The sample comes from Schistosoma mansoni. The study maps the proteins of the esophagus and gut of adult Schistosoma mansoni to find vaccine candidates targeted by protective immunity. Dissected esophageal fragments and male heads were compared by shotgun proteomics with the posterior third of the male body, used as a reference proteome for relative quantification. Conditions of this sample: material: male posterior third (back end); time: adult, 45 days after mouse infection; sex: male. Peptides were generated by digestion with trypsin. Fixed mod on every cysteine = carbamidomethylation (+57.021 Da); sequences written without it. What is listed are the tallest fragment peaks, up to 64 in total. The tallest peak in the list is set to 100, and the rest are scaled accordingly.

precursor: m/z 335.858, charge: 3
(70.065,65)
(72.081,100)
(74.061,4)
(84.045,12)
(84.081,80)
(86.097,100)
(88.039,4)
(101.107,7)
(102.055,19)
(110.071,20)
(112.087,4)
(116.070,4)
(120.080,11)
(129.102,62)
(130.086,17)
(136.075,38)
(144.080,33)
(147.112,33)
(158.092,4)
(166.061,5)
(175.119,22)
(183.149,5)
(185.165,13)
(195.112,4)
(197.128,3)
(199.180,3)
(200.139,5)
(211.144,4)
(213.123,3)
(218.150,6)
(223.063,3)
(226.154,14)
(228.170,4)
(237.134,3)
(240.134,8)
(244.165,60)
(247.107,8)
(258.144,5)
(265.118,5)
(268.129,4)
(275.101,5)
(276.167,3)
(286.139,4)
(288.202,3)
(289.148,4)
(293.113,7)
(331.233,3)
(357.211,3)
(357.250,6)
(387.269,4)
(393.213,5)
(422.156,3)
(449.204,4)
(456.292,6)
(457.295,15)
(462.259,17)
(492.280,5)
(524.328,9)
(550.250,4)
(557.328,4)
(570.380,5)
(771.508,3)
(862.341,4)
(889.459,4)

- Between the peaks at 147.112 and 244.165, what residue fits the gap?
  Between the peaks lies a gap of 97.053, matching proline (P), for which the residue mass is 97.053.

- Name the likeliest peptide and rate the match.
  - VKEYELPK: almost certain, 99%

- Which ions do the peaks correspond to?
  immonium P at 70.065, immonium V at 72.081, y1^2+ at 74.061, immonium E-H2O at 84.045, immonium K-NH3 at 84.081, immonium L/I at 86.097, immonium K at 101.107, immonium E at 102.055, y1-H2O at 129.102, y1-NH3 at 130.086, immonium Y at 136.075, y1 at 147.112, b2-NH3 at 211.144, y2-H2O at 226.154, b2 at 228.170, int. KE-H2O at 240.134, y2 at 244.165, int. KE at 258.144, int. EY-CO at 265.118, int. EY-H2O at 275.101, int. EY at 293.113, b3 at 357.211, y3 at 357.250, int. EYE at 422.156, int. KEYE at 550.250, y7-NH3 at 889.459

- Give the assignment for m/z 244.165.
  m/z: 244.165 | Ion: y2 | Description: the last 2 residues (PK), charge 1+

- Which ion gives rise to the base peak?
  It is immonium V at m/z 72.081: the immonium ion of valine.

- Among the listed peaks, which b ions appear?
  b2 and b3.